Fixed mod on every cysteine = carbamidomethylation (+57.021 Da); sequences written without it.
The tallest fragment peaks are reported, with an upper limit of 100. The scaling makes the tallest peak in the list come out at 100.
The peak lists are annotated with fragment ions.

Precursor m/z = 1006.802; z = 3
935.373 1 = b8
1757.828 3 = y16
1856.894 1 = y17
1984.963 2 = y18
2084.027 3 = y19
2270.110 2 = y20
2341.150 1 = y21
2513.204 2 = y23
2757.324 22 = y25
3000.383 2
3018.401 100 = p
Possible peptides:
* TCPFGDAWVQVPTATNTAHSLVECSNR: fairly high, 90%
PTMs: only the fixed ones
Calculated monoisotopic mass: 3017.3760 Da
Bonds covered: 8 of 26
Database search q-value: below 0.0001
From protein: Mitochondrial Carrier (MC) Family (AM587_10004664, W2LUN1)
Residues: 71-97
Species: Phytophthora nicotianae
Observed mass: 3017.384 Da
Stretches of unproven order: T1-C2, P3-F4, G5-D6, P12-R27

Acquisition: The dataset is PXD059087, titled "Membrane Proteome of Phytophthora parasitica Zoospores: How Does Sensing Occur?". Source species: Phytophthora nicotianae. Conditions of this sample: material: zoospore flagella membrane fraction; time: zoospore stage; medium: V8 liquid medium, then 2% water agar for 7 days, zoospores released in water; extract: membrane-enriched (Mem-PER), SDS-PAGE gel band in-gel tryptic digest. Proteins were proteolysed with trypsin. Spectra were acquired on timsTOF Pro.